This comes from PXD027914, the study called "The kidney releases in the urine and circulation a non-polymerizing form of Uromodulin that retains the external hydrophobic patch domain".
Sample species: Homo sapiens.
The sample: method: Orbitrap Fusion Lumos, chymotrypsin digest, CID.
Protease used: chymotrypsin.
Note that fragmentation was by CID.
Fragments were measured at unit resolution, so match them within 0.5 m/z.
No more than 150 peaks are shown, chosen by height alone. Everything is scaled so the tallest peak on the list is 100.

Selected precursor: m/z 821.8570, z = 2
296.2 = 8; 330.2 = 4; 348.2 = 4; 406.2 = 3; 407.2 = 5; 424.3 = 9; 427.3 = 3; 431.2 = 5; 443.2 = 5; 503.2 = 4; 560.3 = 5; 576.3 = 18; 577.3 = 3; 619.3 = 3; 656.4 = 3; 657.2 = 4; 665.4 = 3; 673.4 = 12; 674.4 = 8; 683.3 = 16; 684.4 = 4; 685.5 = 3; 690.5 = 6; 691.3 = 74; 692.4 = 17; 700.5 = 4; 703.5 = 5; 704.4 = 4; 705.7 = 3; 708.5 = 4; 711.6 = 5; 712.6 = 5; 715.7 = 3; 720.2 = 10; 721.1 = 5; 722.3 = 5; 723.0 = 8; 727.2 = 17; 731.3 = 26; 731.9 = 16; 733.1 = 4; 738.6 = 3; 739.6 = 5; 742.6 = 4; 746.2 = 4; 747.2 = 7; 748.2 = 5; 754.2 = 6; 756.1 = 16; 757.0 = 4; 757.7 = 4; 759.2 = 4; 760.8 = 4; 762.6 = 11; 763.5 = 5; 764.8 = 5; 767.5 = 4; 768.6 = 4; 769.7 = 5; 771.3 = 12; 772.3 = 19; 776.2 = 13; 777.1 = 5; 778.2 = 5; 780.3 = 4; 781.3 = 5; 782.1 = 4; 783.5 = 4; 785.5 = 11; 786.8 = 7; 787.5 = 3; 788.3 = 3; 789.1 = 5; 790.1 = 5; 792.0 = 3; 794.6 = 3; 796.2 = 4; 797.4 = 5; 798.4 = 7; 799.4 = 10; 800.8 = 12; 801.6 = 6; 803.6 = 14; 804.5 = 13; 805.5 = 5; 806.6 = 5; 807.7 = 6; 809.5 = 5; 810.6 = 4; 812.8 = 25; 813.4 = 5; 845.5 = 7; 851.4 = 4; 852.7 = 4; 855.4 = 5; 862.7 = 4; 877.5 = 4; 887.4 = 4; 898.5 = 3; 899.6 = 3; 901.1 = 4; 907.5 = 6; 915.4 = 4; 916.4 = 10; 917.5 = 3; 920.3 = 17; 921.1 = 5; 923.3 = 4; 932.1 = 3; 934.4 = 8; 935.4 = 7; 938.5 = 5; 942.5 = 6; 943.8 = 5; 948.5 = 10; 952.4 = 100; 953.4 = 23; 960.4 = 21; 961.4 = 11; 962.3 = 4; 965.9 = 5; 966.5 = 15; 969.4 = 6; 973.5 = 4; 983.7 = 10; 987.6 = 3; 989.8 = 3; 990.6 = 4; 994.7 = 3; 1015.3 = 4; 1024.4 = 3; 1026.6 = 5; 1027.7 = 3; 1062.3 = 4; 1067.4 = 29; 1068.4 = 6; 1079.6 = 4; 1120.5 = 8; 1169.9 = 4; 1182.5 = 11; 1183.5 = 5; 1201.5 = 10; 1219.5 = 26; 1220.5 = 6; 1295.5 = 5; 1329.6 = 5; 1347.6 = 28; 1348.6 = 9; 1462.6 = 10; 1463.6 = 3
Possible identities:
  FISIDDPGDC[Carbamidomethyl]VQNY	confident
Molecular formula: C71H103N17O26S
Explained intensity: 44%
Protein: Cubilin (CUBN, O60494)
Protein positions: 3555-3568
Measured neutral mass: 1641.699 Da
Stretches of unproven order: F1-S3, N13-Y14
Peak identities: y(2) 296.2 | y(3) 424.3 | y(5) 683.3 | y(6) 798.4 | y(7) 855.4 | y(8) 952.4 | y(9) 1067.4 | y(10) 1182.5 | y(11) 1295.5 | b(3) 348.2 | b(5) 576.3 | b(6) 691.3 | b(8) 845.5 | b(9) 960.4 | b(10) 1120.5 | b(11) 1219.5 | b(12) 1347.6 | y(3)-H2O 406.2 | y(3)-NH3 407.2 | y(6)-H2O 780.3 | y(6)-NH3 781.3 | y(8)-H2O 934.4 | b(3)-H2O 330.2 | b(4)-H2O 443.2 | b(6)-H2O 673.4 | b(11)-H2O 1201.5 | b(12)-H2O 1329.6 | precursor-H2O++ 812.8 | b(5) iso1 577.3 | y(5) iso1 684.4 | b(6) iso1 692.4 | y(8) iso1 953.4 | b(9) iso1 961.4 | y(9) iso1 1068.4 | y(10) iso1 1183.5 | b(11) iso1 1220.5 | b(12) iso1 1348.6